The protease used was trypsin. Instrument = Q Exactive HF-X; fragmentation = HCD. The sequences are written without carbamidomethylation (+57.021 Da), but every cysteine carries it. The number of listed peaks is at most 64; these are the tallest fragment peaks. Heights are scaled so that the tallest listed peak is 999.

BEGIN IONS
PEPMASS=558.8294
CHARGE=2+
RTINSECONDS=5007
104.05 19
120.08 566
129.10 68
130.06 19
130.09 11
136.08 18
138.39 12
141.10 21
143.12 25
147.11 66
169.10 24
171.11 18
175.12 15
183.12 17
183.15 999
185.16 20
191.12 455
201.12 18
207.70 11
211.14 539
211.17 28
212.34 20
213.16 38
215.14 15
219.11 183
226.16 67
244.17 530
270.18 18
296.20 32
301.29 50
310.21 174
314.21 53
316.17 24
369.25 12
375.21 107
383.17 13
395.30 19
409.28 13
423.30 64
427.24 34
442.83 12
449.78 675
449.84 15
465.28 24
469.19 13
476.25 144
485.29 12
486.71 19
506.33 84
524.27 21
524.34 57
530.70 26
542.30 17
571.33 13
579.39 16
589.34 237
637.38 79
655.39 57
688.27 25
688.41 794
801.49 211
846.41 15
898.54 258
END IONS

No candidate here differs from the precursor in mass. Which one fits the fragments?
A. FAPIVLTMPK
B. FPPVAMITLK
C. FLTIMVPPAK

A.

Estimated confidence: high, 99%
Marked peaks:
y1 147.11
y2 244.17
y3 375.21
y4 476.25
y5 589.34
y6 688.41
y7 801.49
y8 898.54
y8^2+ 449.78
y9^2+ 485.29
b2 219.11
b3 316.17
y1-18 129.10
y1-17 130.09
y2-18 226.16
y5-18 571.33
a2 191.12
int(AP-28) 141.10
int(AP) 169.10
int(PI-28) 183.15
int(IV-28) 185.16
int(PI) 211.14
int(IV) 213.16
int(LT) 215.14
int(VLT-18) 296.20
int(PIV) 310.21
int(VLT) 314.21
int(PIVL) 423.30
int(PIVLT) 524.34
int(PIVLTM) 655.39
immonium M 104.05
immonium F 120.08